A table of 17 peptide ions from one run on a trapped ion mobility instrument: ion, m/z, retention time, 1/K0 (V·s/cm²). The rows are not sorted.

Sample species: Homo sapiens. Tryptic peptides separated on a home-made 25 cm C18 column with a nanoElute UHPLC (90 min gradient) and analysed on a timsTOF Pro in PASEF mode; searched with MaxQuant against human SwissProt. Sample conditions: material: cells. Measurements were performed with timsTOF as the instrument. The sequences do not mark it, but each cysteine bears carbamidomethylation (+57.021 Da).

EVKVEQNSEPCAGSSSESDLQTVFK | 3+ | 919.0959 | 41.0 min | 1.020
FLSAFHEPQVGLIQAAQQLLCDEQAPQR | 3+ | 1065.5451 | 84.5 min | 1.119
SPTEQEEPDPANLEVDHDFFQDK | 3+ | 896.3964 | 54.1 min | 0.998
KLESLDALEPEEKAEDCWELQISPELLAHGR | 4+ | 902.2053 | 70.4 min | 1.089
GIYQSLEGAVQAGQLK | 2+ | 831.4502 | 59.3 min | 1.082
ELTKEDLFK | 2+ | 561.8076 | 29.2 min | 0.890
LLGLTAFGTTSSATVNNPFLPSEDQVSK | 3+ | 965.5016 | 82.0 min | 1.077
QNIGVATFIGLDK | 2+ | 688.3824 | 64.7 min | 0.988
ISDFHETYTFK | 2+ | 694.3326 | 31.9 min | 0.997
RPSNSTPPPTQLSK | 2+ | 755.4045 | 9.4 min | 1.015
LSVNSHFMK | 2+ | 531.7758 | 22.8 min | 0.897
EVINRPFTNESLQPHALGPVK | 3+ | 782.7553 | 40.9 min | 0.984
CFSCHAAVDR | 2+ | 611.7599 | 9.4 min | 0.935
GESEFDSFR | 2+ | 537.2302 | 29.7 min | 0.864
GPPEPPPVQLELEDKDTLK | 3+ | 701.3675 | 49.5 min | 0.937
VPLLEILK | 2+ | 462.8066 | 68.0 min | 0.846
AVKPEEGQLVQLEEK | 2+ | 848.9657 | 30.3 min | 1.100